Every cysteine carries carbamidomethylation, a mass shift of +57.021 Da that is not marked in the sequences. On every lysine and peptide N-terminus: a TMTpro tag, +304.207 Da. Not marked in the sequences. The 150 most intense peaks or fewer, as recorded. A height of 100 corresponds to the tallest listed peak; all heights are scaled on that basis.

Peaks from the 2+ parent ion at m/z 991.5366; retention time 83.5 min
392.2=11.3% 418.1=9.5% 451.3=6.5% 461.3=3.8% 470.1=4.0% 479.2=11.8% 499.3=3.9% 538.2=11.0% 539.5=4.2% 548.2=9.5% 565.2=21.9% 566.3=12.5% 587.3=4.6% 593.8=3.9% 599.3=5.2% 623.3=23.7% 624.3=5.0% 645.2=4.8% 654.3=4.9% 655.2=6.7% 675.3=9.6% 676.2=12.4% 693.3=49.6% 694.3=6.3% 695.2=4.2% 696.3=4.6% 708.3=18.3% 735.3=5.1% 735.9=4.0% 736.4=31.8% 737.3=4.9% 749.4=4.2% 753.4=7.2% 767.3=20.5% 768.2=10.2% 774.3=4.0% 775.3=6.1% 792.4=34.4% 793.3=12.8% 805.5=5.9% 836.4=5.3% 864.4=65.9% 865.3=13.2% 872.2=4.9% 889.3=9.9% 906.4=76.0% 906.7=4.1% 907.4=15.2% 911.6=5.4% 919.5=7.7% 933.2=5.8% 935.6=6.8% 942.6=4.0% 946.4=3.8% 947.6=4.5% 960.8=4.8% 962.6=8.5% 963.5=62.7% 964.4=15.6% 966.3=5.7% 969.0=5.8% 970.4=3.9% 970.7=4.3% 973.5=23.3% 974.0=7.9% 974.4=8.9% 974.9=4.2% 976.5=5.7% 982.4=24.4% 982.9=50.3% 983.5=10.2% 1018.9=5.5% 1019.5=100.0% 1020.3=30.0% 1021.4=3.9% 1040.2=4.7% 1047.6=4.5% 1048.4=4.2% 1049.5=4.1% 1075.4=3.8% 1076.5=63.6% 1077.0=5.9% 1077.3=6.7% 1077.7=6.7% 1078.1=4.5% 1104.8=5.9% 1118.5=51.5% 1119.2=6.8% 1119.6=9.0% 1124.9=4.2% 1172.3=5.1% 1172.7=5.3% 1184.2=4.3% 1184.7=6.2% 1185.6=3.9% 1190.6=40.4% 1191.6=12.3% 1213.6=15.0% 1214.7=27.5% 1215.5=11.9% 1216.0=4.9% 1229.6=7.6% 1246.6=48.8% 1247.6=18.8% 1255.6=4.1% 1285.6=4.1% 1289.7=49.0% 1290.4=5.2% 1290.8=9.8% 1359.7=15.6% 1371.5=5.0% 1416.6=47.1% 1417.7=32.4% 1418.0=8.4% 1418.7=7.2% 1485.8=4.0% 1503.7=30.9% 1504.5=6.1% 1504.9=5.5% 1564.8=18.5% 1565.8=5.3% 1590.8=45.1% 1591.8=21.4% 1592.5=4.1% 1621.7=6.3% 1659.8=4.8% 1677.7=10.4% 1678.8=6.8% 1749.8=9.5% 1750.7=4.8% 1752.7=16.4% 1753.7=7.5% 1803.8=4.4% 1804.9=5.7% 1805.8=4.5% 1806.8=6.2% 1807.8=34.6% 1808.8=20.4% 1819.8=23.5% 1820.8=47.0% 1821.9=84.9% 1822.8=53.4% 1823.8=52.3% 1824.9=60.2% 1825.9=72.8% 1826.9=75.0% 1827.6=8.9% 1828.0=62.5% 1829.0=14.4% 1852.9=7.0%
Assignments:
- 418.1: y4
- 565.2: y5 +F
- 693.3: y6 +Q
- 792.4: y7 +V
- 906.4: y8 +N
- 1019.5: y9 +L
- 1118.5: y10 +V
- 1246.6: y11 +Q
- 1359.7: y12 +L
- 1416.6: y13 +G
- 1503.7: y14 +S
- 1590.8: y15 +S
- 392.2: b1 +S
- 479.2: b2 +S
- 566.3: b3 +S
- 623.3: b4 +G
- 736.4: b5 +L
- 864.4: b6 +Q
- 963.5: b7 +V
- 1076.5: b8 +L
- 1190.6: b9 +N
- 1289.7: b10 +V
- 1564.8: b12 +QF
- 1807.8: b15 +GGE
- 675.3: y6-H2O
- 676.2: y6-NH3
- 774.3: y7-H2O
- 775.3: y7-NH3
- 889.3: y8-NH3
- 1229.6: y11-NH3
- 1485.8: y14-H2O
- 461.3: b2-H2O
- 946.4: b7-NH3
- 451.3: a2
- 538.2: a3
- 708.3: a5
- 836.4: a6
- 935.6: a7
- 548.2: y5-NH3 or b3-H2O
- 982.9: precursor-H2O++
- 624.3: b4 isotope
- 694.3: y6 isotope
- 737.3: b5 isotope
- 793.3: y7 isotope
- 865.3: b6 isotope
- 964.4: b7 isotope
- 1020.3: y9 isotope
- 1191.6: b9 isotope
- 1247.6: y11 isotope
- 1565.8: b12 isotope
- 1591.8: y15 isotope
- 1808.8: b15 isotope
Possible peptides: {"SSSGLQVLNVQFGGER": "high, 99%"}
Modified residues: only the fixed ones | Chemical formula: C79[13C]7H141N23[15N]2O28 | Share of listed intensity explained: 52% | Cleavages seen: 13 of 15 | Neutral mass: 1981.059 Da | Stretches of unproven order: G13-E15

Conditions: Biological source: Macaca mulatta. Conditions of this sample: run type: fraction series; material: seminal fluid; mixed conditions: pre-THC, moderate THC, heavy THC and post-discontinuation samples plus pooled reference. Enzyme: trypsin. The spectra were recorded on Orbitrap Fusion. The fragment scans are low resolution (about ±0.5 m/z).